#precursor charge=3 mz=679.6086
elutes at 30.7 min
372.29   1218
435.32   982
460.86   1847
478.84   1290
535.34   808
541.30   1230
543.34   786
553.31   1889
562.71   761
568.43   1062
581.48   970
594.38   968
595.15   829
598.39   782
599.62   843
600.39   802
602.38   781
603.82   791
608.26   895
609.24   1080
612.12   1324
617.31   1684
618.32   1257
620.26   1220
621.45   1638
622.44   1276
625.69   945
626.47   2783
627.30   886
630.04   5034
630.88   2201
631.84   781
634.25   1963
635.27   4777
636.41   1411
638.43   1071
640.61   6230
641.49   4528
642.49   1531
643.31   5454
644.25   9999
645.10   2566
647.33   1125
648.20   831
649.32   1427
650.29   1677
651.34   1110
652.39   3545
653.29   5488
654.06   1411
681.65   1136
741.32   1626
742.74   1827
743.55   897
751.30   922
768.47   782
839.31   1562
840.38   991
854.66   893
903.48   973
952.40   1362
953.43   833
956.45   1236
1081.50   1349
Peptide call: AES(ph)PESSAIESTQST(ph)PQK (probable, 90%); or AESPES(ph)SAIESTQST(ph)PQK (outside chance, 5%)
The peaks do not settle the modification site.
PTMs: phosphorylation on S3 and phosphorylation on T15; Monoisotopic mass: 2035.8024 Da; Bonds covered: 7 of 17; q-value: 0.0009; Source protein: Sister chromatid cohesion protein PDS5 homolog B (PDS5B, Q9NTI5); Location: 1356-1373; Species: Homo sapiens; Stretches of unproven order: A1-E5, S6-A8, S11-Q13, P16-K18
Explained peaks under the best match:
y3 372.29
y4 553.31
y5 640.61
y8 956.45
y9++ 543.34
b5 594.38
b8 839.31
b9 952.40
b10 1081.50
b10++ 541.30
y12-H3PO4++ 630.04
b8-H3PO4 741.32
b13-H3PO4++ 650.29
a6 653.29
b12-H2O++ or y11-H2O++ 626.47
b12++ or y11++ 635.27
prec-H3PO4+++ 647.33
b8 iso1 840.38
b9 iso1 953.43

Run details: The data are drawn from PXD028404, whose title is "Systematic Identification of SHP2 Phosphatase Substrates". Sampled organism(s): Homo sapiens. The study identifies direct substrates of the tyrosine phosphatase SHP2 (PTPN11) by combining three phosphoproteomic experiments in SHP2-knockout HEK293 cells re-expressing wild-type or substrate-trapping (C459S/D425A) SHP2 after EGF stimulation. The experiments are pull-down of the trapping mutant complex, global phosphotyrosine profiling, and an in vitro dephosphorylation assay of vanadate-released trapped substrates. DOK1 pull-downs were used for validation. Sample conditions: strain: HEK293 SHP2 knockout; material: cells; genotype: SHP2 C459S/D425A substrate-trapping mutant; treatment: EGF; extract: global, PT66 phosphotyrosine antibody and PolyMAC enrichment. Proteins were subjected to digestion with trypsin. Tandem mass spectra were obtained on LTQ Orbitrap Velos by means of CID fragmentation. Fragments were measured at unit resolution, so match them within 0.5 m/z.